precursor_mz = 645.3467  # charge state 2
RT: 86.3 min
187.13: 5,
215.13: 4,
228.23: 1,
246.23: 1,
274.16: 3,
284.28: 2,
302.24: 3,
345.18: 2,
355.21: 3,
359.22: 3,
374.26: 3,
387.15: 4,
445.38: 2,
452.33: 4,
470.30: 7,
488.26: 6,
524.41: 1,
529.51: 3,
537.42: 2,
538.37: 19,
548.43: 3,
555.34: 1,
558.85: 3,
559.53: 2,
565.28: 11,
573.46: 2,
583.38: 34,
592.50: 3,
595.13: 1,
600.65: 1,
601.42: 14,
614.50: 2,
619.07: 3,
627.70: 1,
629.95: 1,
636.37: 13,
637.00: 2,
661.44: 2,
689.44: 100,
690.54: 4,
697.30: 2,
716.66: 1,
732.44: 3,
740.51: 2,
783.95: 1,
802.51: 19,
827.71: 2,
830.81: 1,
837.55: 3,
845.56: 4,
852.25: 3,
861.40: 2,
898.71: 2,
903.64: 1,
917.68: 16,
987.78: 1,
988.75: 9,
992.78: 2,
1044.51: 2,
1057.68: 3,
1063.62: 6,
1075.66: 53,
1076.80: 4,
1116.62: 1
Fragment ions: y2 246.23, y3 374.26, y4 445.38, y5 592.50, y6 689.44, y7 802.51, y8 917.68, y9 988.75, y10 1075.66, y10++ 538.37, b2 215.13, b3 302.24, b5 488.26, b6 601.42, b8 845.56, y10-H2O 1057.68, b4-H2O 355.21, b5-H2O 470.30, b6-H2O 583.38, a2 187.13, a3 274.16, a6 573.46, parent-H2O++ 636.37, y6 13C 690.54, y10 13C 1076.80
Sequence: TISADLPFAQAR
Estimated confidence: confident, 99%
Other possibilities: none found
Modifications: none
Calculated mass: 1288.6776 Da
Bonds covered: 9 of 11
Source protein: Thiol peroxidase (tpx, P80864)
Location: 81-92
Measured neutral mass: 1288.679 Da

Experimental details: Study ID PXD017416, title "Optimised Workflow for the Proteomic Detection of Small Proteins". The material is from Bacillus subtilis subsp. subtilis str. 168. Recorded for this sample: strain: 168 trp+; material: cells; extract: trypsin digest; method: LTQ Orbitrap Elite, CID. Proteins were digested with trypsin. Precursors were fragmented using CID. MS2 resolution: low (0.5 m/z tolerance).